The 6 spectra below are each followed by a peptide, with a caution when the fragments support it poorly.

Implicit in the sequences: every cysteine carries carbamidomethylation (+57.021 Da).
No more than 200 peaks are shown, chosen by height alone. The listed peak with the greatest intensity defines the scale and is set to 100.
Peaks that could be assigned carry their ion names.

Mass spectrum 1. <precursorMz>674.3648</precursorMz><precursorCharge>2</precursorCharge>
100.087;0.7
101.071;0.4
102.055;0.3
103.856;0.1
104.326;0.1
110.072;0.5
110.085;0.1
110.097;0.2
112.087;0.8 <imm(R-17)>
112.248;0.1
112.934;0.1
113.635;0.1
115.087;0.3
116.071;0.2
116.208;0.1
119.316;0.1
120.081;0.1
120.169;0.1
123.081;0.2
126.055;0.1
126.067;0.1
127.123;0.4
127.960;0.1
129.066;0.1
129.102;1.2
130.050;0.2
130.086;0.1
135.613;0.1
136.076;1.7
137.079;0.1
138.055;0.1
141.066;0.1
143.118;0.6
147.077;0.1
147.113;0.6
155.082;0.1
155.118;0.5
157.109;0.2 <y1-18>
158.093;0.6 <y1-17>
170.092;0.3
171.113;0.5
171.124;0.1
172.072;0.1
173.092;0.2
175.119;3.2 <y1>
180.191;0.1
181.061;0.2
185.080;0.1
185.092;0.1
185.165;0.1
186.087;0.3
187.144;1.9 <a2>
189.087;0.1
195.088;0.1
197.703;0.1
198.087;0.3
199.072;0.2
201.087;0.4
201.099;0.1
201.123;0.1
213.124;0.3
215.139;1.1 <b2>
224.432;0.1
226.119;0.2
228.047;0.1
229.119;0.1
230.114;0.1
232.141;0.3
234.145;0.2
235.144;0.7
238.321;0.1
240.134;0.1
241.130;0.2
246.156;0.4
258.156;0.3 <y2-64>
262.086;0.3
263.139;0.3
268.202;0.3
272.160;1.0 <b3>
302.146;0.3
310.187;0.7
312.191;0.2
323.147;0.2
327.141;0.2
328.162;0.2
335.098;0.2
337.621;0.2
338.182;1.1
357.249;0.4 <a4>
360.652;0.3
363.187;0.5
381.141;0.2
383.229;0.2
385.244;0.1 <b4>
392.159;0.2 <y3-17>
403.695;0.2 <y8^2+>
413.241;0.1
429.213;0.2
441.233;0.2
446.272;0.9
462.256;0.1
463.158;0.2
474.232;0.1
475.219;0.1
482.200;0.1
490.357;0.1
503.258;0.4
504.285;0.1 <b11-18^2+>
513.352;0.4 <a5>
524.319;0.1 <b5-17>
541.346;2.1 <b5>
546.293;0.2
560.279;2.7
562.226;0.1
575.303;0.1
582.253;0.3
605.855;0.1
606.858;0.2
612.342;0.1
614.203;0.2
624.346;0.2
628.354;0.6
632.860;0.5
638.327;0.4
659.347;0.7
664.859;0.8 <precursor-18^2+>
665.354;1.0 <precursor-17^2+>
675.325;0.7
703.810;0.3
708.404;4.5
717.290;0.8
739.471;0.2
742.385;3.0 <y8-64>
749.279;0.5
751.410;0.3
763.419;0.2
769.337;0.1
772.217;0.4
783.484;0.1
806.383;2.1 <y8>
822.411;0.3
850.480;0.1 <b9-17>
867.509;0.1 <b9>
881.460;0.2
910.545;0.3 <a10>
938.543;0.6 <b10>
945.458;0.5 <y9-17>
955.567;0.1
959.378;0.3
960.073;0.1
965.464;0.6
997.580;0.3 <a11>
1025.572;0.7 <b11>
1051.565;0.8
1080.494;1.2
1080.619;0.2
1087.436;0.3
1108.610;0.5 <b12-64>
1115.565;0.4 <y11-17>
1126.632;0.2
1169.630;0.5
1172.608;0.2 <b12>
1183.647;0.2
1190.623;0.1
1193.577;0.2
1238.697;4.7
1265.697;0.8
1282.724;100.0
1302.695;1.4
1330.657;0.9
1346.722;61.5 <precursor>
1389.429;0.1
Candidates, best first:
1) TLGLRPGATASM[Oxidation]R at M+1 - low
2) TLGLRP[Oxidation]GATASMR at M+1 - very low
Localization is not certain.

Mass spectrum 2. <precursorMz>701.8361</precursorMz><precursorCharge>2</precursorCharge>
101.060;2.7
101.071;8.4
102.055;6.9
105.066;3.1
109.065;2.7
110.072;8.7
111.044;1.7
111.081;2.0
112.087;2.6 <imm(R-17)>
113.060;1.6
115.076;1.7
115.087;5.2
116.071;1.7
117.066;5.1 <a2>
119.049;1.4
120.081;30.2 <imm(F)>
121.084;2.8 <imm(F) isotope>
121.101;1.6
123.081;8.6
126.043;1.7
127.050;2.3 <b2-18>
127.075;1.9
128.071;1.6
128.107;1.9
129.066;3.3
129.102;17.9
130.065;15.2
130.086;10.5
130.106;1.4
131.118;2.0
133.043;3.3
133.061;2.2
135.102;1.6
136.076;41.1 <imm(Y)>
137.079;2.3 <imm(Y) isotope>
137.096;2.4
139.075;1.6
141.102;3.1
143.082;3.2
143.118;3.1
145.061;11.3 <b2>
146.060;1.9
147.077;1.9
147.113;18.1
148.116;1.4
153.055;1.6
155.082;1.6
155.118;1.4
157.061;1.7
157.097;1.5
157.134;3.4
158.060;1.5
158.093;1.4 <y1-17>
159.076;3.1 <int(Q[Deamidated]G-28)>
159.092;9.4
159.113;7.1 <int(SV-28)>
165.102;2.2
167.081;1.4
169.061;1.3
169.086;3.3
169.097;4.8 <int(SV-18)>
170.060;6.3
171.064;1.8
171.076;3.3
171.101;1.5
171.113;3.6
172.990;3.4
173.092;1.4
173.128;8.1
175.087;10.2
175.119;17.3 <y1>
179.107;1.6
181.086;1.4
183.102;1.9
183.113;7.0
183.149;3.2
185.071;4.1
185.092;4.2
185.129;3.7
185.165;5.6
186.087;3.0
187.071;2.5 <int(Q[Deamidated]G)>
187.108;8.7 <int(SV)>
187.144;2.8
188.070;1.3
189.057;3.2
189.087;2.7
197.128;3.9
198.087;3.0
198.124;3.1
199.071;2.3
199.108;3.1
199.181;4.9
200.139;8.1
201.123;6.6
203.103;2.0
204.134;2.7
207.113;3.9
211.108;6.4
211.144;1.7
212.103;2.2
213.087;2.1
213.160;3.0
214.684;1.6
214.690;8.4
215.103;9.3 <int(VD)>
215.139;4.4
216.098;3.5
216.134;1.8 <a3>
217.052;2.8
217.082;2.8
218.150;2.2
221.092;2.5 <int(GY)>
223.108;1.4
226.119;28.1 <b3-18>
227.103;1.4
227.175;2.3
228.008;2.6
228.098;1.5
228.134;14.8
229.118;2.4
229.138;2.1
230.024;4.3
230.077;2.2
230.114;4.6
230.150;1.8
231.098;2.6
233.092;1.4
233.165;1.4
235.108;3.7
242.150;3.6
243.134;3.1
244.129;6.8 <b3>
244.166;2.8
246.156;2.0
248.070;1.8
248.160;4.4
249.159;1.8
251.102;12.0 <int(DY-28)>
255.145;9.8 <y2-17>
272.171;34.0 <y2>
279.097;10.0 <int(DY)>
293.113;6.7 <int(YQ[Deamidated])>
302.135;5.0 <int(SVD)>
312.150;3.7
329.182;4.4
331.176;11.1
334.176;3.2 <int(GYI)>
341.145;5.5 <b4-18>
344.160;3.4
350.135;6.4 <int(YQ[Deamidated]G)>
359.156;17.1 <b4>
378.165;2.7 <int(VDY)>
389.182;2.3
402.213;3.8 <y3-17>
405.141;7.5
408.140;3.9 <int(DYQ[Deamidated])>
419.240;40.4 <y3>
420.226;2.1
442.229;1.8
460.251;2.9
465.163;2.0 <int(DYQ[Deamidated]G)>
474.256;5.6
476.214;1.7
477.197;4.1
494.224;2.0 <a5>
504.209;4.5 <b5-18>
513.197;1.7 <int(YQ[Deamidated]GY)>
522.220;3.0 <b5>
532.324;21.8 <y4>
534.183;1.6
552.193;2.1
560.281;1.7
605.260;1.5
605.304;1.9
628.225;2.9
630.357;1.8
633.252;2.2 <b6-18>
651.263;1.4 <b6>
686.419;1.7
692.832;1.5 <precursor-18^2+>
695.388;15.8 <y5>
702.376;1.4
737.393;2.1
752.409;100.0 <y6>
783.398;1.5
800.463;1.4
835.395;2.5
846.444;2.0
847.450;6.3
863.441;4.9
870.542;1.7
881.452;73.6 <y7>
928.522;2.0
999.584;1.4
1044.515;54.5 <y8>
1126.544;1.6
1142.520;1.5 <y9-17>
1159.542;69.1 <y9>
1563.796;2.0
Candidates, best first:
1) GSVDYQ[Deamidated]GYIFPR - very high

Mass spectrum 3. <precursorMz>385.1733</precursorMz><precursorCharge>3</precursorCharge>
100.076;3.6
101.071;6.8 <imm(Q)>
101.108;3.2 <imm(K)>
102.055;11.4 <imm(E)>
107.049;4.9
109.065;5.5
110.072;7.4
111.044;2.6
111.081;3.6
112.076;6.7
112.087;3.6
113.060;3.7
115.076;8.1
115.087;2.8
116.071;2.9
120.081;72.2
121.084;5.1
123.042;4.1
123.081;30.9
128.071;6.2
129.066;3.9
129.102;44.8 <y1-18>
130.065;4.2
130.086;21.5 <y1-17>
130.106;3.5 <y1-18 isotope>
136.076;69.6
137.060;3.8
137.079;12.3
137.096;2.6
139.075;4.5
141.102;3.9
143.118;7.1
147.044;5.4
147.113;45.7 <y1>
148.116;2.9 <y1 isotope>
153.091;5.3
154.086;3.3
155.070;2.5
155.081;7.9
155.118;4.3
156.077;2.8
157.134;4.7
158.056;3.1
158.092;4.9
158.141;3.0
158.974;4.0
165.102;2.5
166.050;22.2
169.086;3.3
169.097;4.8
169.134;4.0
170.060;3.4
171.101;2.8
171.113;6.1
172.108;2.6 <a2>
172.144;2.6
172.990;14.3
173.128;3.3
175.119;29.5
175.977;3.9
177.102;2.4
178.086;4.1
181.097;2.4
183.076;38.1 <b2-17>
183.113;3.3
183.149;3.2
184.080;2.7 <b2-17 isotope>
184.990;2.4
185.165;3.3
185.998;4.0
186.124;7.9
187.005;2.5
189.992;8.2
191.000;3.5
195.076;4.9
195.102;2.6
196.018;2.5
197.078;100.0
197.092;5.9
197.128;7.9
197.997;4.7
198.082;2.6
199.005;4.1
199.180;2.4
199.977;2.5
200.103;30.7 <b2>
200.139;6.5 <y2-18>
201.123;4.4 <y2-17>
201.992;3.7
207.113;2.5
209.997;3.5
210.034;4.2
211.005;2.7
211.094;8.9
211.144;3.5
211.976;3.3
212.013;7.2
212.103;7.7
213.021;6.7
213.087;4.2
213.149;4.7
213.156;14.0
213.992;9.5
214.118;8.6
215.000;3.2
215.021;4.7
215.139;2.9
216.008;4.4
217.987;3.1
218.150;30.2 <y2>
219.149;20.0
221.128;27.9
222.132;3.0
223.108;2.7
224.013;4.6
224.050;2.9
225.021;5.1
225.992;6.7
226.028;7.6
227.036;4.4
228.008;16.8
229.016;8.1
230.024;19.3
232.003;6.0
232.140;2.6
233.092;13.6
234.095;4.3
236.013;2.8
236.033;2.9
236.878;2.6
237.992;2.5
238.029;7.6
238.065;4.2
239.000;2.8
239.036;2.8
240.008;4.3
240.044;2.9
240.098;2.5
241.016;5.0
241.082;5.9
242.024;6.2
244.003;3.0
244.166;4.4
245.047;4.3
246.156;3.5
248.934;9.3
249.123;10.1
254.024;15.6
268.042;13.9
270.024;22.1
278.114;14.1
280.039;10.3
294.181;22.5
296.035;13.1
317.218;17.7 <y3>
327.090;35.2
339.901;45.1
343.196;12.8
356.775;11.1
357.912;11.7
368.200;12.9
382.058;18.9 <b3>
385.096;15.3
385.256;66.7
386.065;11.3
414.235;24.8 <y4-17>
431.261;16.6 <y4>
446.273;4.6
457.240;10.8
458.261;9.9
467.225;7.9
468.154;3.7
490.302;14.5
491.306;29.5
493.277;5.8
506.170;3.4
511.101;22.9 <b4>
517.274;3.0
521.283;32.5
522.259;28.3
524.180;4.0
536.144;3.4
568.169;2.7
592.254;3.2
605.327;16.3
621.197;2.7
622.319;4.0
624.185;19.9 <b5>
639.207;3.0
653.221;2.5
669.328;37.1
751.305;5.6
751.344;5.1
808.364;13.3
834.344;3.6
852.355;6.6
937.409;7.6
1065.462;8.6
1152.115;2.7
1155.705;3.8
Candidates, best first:
1) AQEELVNVAK with an iron(III) ion in place of three protons (+52.911 Da) (unlocalised) - high

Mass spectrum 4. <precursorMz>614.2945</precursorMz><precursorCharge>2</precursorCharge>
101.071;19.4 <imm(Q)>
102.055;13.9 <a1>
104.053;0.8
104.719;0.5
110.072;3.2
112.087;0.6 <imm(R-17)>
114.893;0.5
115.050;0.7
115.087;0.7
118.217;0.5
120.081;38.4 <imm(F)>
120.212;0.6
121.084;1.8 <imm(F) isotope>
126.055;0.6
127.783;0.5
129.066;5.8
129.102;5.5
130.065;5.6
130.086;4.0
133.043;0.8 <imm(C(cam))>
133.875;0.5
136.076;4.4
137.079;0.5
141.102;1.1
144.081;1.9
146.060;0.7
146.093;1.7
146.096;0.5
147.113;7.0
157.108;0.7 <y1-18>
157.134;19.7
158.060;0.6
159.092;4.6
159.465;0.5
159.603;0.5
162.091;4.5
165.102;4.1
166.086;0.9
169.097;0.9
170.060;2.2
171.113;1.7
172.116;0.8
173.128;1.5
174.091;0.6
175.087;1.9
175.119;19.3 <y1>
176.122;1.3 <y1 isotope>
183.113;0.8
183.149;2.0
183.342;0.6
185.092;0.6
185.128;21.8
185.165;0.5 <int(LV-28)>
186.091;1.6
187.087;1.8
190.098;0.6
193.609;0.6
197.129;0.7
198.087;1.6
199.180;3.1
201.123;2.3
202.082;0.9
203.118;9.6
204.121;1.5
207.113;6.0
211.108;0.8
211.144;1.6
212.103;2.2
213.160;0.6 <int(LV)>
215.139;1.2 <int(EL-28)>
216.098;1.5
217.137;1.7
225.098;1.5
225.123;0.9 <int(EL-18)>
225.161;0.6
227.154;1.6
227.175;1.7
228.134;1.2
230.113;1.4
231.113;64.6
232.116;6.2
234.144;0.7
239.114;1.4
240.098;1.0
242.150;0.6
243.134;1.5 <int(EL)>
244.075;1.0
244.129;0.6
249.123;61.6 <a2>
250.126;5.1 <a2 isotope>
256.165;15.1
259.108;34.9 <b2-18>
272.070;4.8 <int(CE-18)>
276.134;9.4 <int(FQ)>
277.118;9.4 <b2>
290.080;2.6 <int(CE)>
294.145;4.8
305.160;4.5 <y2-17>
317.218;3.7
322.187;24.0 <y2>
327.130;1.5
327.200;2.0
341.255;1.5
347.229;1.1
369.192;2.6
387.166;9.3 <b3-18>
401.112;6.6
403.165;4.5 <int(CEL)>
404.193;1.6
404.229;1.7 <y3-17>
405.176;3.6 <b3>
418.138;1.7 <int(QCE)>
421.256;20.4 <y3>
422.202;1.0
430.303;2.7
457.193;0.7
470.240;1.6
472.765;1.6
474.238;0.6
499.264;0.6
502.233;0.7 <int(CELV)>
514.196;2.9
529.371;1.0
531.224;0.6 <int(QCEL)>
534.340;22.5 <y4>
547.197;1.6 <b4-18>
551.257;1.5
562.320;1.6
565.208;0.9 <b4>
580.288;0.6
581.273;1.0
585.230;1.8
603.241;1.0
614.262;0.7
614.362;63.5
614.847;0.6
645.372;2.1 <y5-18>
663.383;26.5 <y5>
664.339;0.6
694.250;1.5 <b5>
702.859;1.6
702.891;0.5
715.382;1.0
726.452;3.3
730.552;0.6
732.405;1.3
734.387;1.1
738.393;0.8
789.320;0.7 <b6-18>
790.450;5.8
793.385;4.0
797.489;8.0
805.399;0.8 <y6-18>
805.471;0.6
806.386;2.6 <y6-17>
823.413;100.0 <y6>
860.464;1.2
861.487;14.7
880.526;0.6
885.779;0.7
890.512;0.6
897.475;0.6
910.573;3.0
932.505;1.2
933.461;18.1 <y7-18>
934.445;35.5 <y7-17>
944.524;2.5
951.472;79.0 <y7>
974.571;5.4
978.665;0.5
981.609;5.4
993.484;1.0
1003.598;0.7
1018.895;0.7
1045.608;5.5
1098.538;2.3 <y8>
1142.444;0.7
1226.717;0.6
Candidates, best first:
1) [Acetyl]-SFQCELVFR - high

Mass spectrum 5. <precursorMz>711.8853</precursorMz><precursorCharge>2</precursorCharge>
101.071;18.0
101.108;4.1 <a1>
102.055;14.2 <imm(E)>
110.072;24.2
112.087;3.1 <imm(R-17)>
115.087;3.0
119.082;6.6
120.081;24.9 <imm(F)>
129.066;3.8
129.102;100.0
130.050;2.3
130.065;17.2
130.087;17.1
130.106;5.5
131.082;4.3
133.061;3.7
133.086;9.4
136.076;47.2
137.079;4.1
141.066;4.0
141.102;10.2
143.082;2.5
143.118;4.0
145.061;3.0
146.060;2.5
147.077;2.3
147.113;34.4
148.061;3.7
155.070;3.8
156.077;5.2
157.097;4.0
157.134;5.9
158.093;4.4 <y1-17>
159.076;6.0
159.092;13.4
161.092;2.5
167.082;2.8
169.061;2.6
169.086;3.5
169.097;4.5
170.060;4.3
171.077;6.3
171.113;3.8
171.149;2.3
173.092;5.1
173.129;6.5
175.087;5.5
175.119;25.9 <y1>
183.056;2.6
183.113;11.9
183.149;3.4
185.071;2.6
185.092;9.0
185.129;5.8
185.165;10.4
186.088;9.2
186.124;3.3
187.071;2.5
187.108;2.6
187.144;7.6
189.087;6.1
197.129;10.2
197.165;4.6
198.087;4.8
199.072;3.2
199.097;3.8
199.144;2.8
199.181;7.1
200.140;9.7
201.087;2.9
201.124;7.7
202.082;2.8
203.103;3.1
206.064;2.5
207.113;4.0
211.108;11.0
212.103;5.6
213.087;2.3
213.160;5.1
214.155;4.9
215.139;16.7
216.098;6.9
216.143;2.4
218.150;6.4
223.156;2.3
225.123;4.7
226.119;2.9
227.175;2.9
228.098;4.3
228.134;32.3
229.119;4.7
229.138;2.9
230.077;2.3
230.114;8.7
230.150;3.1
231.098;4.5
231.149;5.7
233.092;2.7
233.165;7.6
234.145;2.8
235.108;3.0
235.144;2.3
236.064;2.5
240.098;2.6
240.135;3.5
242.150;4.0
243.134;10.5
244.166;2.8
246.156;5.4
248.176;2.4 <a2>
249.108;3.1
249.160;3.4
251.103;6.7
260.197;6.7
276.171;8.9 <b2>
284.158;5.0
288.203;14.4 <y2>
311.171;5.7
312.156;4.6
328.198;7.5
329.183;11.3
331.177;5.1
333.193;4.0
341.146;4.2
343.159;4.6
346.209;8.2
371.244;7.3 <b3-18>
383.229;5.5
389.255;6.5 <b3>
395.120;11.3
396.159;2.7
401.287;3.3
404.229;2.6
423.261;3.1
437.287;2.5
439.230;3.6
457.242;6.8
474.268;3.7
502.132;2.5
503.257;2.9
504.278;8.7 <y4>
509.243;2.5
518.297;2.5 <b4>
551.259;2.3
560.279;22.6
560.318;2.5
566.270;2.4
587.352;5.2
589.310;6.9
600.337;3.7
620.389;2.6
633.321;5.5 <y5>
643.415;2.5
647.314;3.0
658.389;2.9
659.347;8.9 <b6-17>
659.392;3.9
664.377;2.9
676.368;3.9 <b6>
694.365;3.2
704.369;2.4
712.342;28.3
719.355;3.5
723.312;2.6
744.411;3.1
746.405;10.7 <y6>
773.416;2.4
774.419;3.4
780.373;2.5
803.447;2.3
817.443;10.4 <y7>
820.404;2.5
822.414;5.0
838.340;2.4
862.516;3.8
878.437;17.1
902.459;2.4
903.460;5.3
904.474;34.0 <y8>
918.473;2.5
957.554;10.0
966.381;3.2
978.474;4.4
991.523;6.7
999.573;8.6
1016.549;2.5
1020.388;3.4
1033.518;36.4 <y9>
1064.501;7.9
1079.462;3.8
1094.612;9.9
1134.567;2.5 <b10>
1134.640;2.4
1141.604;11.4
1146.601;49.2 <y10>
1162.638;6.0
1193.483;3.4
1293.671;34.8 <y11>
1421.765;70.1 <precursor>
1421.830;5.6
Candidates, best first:
1) KFIESALESELR at M+1 - very high

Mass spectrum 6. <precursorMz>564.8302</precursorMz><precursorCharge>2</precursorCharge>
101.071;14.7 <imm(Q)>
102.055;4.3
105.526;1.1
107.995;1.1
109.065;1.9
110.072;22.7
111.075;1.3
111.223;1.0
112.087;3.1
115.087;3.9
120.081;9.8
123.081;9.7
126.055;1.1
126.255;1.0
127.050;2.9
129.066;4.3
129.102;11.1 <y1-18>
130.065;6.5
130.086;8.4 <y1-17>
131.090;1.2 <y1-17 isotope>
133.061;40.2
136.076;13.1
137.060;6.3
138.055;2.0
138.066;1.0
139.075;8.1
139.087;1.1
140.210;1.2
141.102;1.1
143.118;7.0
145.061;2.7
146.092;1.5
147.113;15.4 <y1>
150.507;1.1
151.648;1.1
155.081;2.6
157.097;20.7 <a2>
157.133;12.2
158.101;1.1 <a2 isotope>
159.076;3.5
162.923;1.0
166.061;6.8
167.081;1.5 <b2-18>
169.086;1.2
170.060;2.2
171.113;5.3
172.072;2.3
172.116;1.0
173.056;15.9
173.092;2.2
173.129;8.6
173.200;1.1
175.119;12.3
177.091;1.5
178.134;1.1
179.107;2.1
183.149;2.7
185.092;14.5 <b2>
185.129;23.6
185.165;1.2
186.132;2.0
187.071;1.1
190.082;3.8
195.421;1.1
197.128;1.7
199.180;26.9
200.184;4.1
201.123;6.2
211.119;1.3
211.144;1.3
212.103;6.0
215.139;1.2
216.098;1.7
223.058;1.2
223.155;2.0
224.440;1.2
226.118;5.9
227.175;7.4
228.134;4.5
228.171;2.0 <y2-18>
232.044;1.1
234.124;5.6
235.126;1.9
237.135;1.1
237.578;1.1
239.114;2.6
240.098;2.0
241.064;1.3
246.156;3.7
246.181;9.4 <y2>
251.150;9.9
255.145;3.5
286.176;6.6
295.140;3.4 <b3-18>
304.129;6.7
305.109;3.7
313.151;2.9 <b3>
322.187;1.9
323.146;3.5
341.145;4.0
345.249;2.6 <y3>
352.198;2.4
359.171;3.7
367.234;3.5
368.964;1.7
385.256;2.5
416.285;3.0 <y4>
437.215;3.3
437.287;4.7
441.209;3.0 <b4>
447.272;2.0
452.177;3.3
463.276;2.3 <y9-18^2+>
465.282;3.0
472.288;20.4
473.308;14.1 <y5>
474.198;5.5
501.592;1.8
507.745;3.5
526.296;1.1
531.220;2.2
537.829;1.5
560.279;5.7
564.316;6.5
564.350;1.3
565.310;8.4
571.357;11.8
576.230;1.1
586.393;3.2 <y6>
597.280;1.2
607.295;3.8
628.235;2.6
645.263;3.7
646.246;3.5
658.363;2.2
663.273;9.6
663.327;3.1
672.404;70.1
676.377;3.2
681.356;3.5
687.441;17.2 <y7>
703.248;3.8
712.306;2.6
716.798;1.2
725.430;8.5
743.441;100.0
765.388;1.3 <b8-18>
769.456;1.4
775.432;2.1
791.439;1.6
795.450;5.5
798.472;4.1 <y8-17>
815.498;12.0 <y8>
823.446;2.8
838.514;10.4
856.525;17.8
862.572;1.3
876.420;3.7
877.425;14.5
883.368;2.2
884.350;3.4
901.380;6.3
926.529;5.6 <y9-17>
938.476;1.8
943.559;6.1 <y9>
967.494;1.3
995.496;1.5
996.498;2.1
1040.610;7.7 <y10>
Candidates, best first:
1) SPQQTIGAVVK at M+1 - high

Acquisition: Source species: Nicotiana benthamiana. The protease here was trypsin. Note that fragments of known charge are reported as if singly charged.